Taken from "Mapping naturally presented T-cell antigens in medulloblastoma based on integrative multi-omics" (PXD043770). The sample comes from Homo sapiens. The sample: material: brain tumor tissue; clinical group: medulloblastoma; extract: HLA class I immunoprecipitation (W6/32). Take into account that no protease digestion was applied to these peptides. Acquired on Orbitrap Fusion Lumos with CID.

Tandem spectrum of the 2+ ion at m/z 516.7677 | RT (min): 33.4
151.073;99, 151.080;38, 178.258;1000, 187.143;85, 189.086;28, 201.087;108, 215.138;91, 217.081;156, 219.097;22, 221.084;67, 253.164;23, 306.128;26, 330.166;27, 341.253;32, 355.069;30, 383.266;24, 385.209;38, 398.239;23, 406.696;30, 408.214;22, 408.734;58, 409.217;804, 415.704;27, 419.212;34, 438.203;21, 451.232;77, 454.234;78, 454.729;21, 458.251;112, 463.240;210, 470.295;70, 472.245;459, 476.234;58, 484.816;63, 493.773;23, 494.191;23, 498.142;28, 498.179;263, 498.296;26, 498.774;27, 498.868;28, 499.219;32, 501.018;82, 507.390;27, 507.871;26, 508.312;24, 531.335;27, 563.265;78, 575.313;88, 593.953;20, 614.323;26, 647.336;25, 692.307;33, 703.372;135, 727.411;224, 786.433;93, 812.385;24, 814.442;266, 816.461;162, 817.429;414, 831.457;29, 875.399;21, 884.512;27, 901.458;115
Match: SEIQRLSEA [very high]
PTMs: none
Precursor error: -3.8 ppm
Protein match: Angiomotin-like protein 2 (AMOTL2, Q9Y2J4)
Location: 350-358
Order not shown by the fragments: S1-E2
Ions assigned: a2 189.086, y2-H2O 201.087, b2 217.081, y2 219.097, y3 306.128, b3 330.166, y7^2+ 408.734, y4 419.212, b8-H2O^2+ 463.240, b8^2+ 472.245, y5 575.313, b5 614.323, y6 703.372, b6 727.411, b7 814.442, y7 816.461
Another precursor seems to contribute: KVIESTQDL/2 at m/z 516.78, with b3 341.253, b4 470.295, y4 476.234, y5 563.265, y6 692.307, b7 786.433, b8 901.458